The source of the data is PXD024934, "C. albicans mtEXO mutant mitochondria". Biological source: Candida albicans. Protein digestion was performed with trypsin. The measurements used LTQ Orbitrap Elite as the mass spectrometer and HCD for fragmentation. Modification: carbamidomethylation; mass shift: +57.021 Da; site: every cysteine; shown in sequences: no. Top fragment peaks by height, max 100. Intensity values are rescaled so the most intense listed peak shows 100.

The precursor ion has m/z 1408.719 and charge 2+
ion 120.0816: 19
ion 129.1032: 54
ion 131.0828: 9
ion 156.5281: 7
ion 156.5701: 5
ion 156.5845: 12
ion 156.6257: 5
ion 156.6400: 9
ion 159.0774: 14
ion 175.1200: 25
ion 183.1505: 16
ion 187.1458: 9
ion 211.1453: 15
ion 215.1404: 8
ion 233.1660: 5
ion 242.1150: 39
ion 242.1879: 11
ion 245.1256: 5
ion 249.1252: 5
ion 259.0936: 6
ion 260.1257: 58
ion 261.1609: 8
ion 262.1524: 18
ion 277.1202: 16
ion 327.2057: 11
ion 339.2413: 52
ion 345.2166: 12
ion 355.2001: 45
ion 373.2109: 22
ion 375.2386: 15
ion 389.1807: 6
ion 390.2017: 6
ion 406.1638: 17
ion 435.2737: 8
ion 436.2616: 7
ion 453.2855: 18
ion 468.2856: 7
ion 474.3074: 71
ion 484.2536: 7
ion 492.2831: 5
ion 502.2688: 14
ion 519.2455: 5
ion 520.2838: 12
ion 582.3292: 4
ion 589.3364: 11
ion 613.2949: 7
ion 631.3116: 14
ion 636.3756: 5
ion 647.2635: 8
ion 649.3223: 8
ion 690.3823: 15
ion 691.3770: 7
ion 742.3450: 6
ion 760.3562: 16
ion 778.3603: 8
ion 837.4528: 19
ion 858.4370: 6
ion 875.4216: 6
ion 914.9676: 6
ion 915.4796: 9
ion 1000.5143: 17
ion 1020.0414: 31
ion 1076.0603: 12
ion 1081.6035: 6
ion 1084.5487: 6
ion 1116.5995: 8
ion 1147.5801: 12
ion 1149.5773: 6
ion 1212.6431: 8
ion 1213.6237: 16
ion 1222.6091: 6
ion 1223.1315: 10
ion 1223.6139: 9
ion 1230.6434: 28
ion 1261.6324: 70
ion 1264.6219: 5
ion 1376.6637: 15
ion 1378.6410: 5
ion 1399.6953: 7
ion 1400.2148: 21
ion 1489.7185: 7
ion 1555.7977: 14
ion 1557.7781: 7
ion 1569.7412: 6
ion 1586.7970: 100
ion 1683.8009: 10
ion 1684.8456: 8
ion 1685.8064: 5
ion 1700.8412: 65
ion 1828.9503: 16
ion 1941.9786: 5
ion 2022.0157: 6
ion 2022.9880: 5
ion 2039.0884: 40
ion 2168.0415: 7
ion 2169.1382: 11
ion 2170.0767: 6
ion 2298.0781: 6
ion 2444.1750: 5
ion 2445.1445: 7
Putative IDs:
* SATIFEEPLKNPIDNFYFTDVISR (prob. 99%)
PTMs: none
Elemental formula: C130H194N30O40
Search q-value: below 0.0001
Species: Candida albicans
Measured neutral mass: 2815.423 Da
Residues whose order the peaks leave open: S1-A2
Ion assignments: 1586.7970 is y13, 474.3074 is y4, 1261.6324 is y10, 1700.8412 is y14, 260.1257 is b3, 339.2413 is int PLK, 355.2001 is b4-18, 2039.0884 is y17, 242.1150 is b3-18, 1020.0414 is y17(2+), 1230.6434 is b11, 175.1200 is y1, 373.2109 is b4, 1400.2148 is prec-17(2+), 120.0816 is immonium F, 837.4528 is y7, 262.1524 is y2, 453.2855 is int PLKN, 1000.5143 is y8, 406.1638 is int FEE, 760.3562 is b7-18, 183.1505 is int PL-28, 1828.9503 is y15, 277.1202 is int FE, 1213.6237 is b11-17, 690.3823 is y6, 211.1453 is int PL, 1376.6637 is y11, 375.2386 is y3, 502.2688 is b5-18, 159.0774 is b2, 631.3116 is b6-18, 1555.7977 is b14, 1147.5801 is y9, 520.2838 is b5, 1076.0603 is y18-17(2+), 345.2166 is a4, 589.3364 is y5, 242.1879 is int LK, 1683.8009 is y14-17, 187.1458 is int TI-28, 131.0828 is a2, 261.1609 is int IF, 1212.6431 is b11-18, 649.3223 is b6, 215.1404 is int TI, 778.3603 is b7, 1116.5995 is b10, 1399.6953 is prec-18(2+), 1489.7185 is y12, 468.2856 is int EPLK, 1222.6091 is y20(2+), 390.2017 is int IFE, 1084.5487 is y18(2+), 2022.0157 is y17-17, 875.4216 is b8, 259.0936 is int EE, 914.9676 is y15(2+), 245.1256 is y2-17, 492.2831 is a5, 233.1660 is int IF-28, 519.2455 is int IFEE, 249.1252 is int FT